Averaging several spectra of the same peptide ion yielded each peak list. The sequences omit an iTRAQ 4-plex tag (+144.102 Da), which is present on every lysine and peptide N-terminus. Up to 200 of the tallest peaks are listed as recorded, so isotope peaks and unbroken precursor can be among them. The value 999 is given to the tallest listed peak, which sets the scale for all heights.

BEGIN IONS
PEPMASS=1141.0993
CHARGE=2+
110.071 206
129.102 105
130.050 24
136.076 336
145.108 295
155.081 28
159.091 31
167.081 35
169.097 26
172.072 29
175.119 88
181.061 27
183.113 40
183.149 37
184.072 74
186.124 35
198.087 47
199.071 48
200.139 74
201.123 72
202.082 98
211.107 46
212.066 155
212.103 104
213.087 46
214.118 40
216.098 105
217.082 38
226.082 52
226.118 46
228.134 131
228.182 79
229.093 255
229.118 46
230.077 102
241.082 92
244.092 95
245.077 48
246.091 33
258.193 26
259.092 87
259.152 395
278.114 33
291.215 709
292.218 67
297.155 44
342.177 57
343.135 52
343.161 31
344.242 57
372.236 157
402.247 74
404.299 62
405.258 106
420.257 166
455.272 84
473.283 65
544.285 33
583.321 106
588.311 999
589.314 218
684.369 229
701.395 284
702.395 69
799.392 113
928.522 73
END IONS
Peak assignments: 291.215 [y1], 420.257 [y2], 583.321 [y3], 684.369 [y4], 799.392 [y5], 259.152 [b1], 372.236 [b2], 473.283 [b3], 588.311 [b4], 701.395 [b5], 928.522 [b7], 402.247 [y2-H2O], 455.272 [b3-H2O], 344.242 [a2], 186.124 [int(NV-CO)], 199.071 [int(TD-H2O)], 200.139 [int(IN-CO)], 201.123 [int(DI-CO)], 214.118 [int(NV)], 217.082 [int(TD)], 228.134 [int(IN)], 229.093 [int(NN)], 229.118 [int(DI)], 342.177 [int(NNI)], 343.135 [int(NNN)], 343.161 [int(NID)], 136.076 [Imm-Y], 145.108 [tag ion], 292.218 [y1 iso1], 589.314 [b4 iso1], 702.395 [b5 iso1]
Suggested sequence: NITDIINVNNNIDTYEK [0.99]
Modified residues: only the fixed ones
Theoretical neutral mass: 2280.1841 Da
Matched intensity: 70%
Backbone bonds with an ion: 11 of 16
Residues whose order the peaks leave open: I6-N7, V8-I12

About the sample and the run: Species: Plasmodium falciparum. How were the ions fragmented? By HCD.